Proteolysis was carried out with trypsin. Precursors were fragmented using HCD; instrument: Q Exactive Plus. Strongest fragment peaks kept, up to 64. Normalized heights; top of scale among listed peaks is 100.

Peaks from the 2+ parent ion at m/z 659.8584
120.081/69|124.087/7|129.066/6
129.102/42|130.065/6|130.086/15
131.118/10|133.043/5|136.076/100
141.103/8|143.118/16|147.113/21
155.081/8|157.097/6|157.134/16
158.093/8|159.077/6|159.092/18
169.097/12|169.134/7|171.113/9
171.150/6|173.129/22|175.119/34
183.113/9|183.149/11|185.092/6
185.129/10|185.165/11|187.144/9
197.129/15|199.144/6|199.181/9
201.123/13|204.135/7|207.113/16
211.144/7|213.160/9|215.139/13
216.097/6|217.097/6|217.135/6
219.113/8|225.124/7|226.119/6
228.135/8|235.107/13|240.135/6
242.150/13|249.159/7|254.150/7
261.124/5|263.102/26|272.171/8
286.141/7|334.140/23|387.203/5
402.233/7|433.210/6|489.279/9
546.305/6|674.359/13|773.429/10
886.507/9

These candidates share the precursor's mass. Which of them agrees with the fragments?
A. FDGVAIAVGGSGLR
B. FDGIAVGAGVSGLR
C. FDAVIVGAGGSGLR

FDAVIVGAGGSGLR, listed as C. Ion types: b and y; matched: 6 for A, 4 for B and 9 for C.

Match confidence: 99%
Assignments:
imm F 120.081
y1-17 158.093
y1 175.119
int. VGA 228.135
a2 235.107
b2 263.102
int. DAV 286.141
b3 334.140
b4 433.210
y5 489.279
y6 546.305
y8 674.359
b8 773.429
y10 886.507